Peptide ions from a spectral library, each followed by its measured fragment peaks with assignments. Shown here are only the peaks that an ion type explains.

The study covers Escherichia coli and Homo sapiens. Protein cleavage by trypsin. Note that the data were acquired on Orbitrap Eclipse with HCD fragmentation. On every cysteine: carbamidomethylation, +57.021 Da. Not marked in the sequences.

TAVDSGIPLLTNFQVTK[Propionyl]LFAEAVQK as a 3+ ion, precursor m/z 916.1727
120.081 (49) imm(F)
129.102 (23) y(1)-H2O
145.097 (15) a(2)
147.113 (17) y(1)
173.092 (43) b(2)
183.149 (20) internal IP-CO
211.144 (41) internal IP
244.165 (15) a(3)
258.145 (40) y(2)-NH3
272.160 (18) b(3)
275.171 (33) y(2)
276.135 (15) internal FQ
286.176 (15) internal TK[Propionyl]
300.156 (14) internal EAV
324.228 (17) internal IPL
373.172 (16) internal AVDS
374.240 (26) y(3)
387.187 (15) b(4)
399.261 (16) internal TK[Propionyl]L
445.277 (43) y(4)
513.231 (24) b(6)-H2O
531.242 (33) b(6)
574.320 (42) y(5)
616.330 (27) a(7)
626.314 (25) b(7)-H2O
644.325 (64) b(7)
645.356 (44) y(6)
686.389 (19) internal PLLTNF
792.425 (100) y(7)
854.455 (15) b(9)
905.508 (93) y(8)
1052.095 (52) y(18)++
1089.628 (29) y(9)
1172.662 (51) y(10)-H2O
1190.677 (81) y(10)
1289.745 (41) y(11)
1417.796 (19) y(12)
Estimated confidence: high, 90%